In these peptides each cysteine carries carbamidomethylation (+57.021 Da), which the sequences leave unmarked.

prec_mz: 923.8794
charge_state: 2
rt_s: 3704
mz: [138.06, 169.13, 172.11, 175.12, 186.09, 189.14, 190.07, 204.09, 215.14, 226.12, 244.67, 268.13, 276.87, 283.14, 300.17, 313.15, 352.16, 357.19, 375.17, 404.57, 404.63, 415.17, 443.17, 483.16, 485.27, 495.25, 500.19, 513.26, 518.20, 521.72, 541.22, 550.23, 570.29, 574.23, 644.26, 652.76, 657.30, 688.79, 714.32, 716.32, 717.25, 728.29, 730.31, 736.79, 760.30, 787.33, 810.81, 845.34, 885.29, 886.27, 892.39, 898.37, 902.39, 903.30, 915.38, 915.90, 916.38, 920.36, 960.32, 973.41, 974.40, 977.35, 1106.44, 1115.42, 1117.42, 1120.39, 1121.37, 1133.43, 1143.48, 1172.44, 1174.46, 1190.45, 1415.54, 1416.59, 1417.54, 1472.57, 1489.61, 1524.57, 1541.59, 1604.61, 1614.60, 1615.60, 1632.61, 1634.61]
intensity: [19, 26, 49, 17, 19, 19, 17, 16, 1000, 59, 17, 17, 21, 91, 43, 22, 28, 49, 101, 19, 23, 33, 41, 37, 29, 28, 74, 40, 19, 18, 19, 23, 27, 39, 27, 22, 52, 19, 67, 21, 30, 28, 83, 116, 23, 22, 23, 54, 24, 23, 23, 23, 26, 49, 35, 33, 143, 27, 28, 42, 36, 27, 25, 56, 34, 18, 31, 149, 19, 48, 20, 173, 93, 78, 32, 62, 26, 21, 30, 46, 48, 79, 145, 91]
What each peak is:
- 215.14: y2 +PV
- 375.17: y3 +C
- 657.30: y6 +PQG
- 714.32: y7 +G
- 1117.42: y11
- 226.12: b3 +APG
- 313.15: b4 +S
- 513.26: b6 +SL
- 570.29: b7 +G
- 730.31: b8 +C
- 787.33: b9 +G
- 916.38: b10 +E
- 973.41: b11 +G
- 1133.43: b12 +C
- 1190.45: b13 +G
- 1415.54: b15 +PQ
- 1472.57: b16 +G
- 1632.61: b17 +C
- 1604.61: y16-17
- 495.25: b6-18
- 898.37: b10-18
- 1115.42: b12-18
- 1172.44: b13-18
- 1614.60: b17-18
- 1615.60: b17-17
- 485.27: a6
- 186.09: QG internal
- 283.14: GPQ internal
- 443.17: CGPQ internal
Matches:
1. APGSSLGCGEGCGPQGCPV - very strong
PTMs: only the fixed ones
Formula: C72H115N23O28S3
Precursor mass error: -0.1 ppm
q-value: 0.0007

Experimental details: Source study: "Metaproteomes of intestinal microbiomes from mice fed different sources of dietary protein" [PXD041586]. Experimental condition: strain: C57BL/6J; material: feces; treatment: 20% casein protein diet. For digestion, trypsin was used. Fragmentation by HCD; spectra measured on Q Exactive HF.